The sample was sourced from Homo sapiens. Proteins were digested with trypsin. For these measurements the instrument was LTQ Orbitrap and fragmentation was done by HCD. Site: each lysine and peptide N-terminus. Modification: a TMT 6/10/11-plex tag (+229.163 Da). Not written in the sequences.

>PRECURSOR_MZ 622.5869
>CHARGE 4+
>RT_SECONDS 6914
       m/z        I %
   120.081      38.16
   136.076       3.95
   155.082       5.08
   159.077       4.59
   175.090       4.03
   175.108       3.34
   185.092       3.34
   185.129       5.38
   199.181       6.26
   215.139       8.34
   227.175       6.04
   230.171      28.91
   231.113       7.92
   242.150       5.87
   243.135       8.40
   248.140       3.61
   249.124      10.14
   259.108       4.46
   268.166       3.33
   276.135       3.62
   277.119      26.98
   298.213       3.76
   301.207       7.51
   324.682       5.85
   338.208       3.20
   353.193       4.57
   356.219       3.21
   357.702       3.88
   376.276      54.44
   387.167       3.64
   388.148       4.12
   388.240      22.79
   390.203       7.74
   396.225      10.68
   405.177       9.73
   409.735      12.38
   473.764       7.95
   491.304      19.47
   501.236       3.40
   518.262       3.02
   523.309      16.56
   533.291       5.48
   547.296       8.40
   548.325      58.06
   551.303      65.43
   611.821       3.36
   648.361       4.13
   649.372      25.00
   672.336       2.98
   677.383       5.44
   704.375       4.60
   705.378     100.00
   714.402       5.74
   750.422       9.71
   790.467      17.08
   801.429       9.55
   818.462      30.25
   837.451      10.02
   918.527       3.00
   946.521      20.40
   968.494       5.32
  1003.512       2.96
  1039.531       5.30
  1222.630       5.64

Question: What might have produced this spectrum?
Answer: ASYPGLQFEIIAMSTTGDK
Conf.: almost certain, 99%

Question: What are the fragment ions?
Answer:
- 120.08: immonium F
- 136.08: immonium Y
- 155.08: internal PG
- 159.08: internal TG
- 185.13: internal IA
- 199.18: internal II-CO
- 215.14: internal EI-CO
- 227.18: internal II
- 230.17: cleaved tag
- 242.15: internal LQ
- 243.14: internal EI
- 248.14: internal QF-CO
- 249.12: internal FE-CO
- 259.11: internal FE-H2O
- 268.17: internal PGL
- 276.14: internal QF
- 277.12: internal FE
- 298.21: internal IIA
- 301.21: b1
- 338.21: internal EII-H2O
- 356.22: internal EII
- 376.28: y1
- 387.17: internal QFE-H2O
- 388.24: b2
- 390.20: internal FEI
- 396.23: internal PGLQ
- 405.18: internal QFE
- 491.30: y2
- 518.26: internal LQFE
- 523.31: a3
- 533.29: b3-H2O
- 548.33: y3
- 551.30: b3
- 648.36: b4
- 649.37: y4
- 672.34: internal PGLQFE
- 677.38: a5
- 705.38: b5
- 750.42: y5
- 790.47: a6
- 818.46: b6
- 837.45: y6
- 918.53: a7
- 946.52: b7
- 968.49: y7
- 1039.53: y8
- 1222.63: b9

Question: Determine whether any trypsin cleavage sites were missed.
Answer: Missed sites: 0.

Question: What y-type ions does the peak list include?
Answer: y1, y2, y3, y4, y5, y6, y7 and y8.

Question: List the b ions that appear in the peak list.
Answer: b1, b2, b3, b4, b5, b6, b7 and b9.